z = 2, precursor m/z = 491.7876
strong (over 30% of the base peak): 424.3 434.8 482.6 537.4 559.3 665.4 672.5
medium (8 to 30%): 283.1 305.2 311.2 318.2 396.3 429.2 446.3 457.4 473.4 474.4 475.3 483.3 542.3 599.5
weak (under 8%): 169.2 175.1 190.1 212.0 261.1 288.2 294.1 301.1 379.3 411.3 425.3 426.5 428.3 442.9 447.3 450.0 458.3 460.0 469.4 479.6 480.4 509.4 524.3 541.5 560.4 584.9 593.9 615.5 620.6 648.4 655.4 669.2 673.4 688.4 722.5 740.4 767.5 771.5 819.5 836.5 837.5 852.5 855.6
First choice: GGPVIIQGNK [99%]
Mass error: -0.1 ppm; Cleavages seen: 8 of 9; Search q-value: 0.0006; Precursor neutral mass: 981.561 Da
Fragment assignments: 434.8 y(8)++; 559.3 y(5)+; 424.3 b(5)+; 672.5 y(6)+; 482.6 precursor-H2O++; 537.4 b(6)+; 665.4 b(7)+; 542.3 y(5)-NH3+; 311.2 b(4)+; 446.3 y(4)+; 318.2 y(3)+; 283.1 a(4)+; 396.3 a(5)+; 429.2 y(4)-NH3+; 836.5 b(9)+; 655.4 y(6)-NH3+; 771.5 y(7)+; 673.4 y(6)+ M+1; 722.5 b(8)+; 509.4 a(6)+; 819.5 b(9)-NH3+; 560.4 y(5)+ M+1; 648.4 b(7)-NH3+; 425.3 b(5)+ M+1; 261.1 y(2)+; 447.3 y(4)+ M+1; 428.3 y(4)-H2O+

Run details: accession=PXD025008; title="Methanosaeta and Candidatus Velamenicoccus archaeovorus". Recorded for this sample: run type: fraction series; organism: Methanosaeta and Candidatus Velamenicoccus archaeovorus (enrichment culture); material: cells; medium: methanogenic medium with limonene as carbon source; fraction: gel slice 10. Peptides were produced with trypsin as the protease. The instrument in this experiment was LTQ Orbitrap Velos; ions were fragmented by CID. Low-resolution MS/MS; allow 0.5 m/z on fragment masses.